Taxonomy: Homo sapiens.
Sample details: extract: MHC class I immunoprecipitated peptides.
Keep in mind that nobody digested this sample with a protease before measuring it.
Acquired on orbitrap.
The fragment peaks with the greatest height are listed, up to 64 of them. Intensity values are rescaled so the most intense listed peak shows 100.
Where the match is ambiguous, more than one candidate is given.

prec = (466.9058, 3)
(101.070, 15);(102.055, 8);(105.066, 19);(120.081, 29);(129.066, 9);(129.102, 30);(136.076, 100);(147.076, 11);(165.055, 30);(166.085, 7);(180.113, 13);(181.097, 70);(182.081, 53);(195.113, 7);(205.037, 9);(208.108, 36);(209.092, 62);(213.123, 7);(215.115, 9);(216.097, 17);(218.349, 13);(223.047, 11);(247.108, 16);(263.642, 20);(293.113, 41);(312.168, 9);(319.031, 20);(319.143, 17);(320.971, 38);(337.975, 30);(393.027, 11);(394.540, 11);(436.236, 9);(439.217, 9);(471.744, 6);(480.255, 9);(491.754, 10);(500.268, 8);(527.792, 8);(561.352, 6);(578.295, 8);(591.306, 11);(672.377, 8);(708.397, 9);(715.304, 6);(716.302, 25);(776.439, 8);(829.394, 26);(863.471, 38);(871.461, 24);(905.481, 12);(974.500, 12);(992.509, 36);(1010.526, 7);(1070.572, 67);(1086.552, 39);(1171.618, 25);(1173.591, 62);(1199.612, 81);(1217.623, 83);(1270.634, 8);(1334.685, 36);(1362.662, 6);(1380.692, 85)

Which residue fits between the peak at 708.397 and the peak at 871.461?
The gap amounts to 163.064; the matching residue is tyrosine (Y) at residue mass 163.063.

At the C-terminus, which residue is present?
Tyrosine, Y.

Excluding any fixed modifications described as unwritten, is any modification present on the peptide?
No, nothing to report.

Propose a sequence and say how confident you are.
1) QPSSQYRIKEY | confident

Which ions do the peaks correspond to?
136.076 is Imm-Y | 1217.623 is b10 | 1199.612 is b10-H2O | 1070.572 is b9-H2O | 209.092 is b2-NH3 | 1173.591 is y9 | 182.081 is y1 | 293.113 is y2-H2O | 1086.552 is y8 | 208.108 is b2-H2O | 829.394 is b7-H2O | 871.461 is y6 | 216.097 is internal-SQ | 101.070 is a1 | 491.754 is y7-NH3²⁺ | 436.236 is y6²⁺ | 439.217 is y3 | 708.397 is y5 | 500.268 is y7²⁺ | 1270.634 is y10 | 102.055 is Imm-E | 578.295 is y9-H2O²⁺ | 561.352 is internal-YRIK | 471.744 is b8-H2O²⁺

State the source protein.
FERM domain-containing protein 4A (FRMD4A, Q9P2Q2), residues 827 to 837.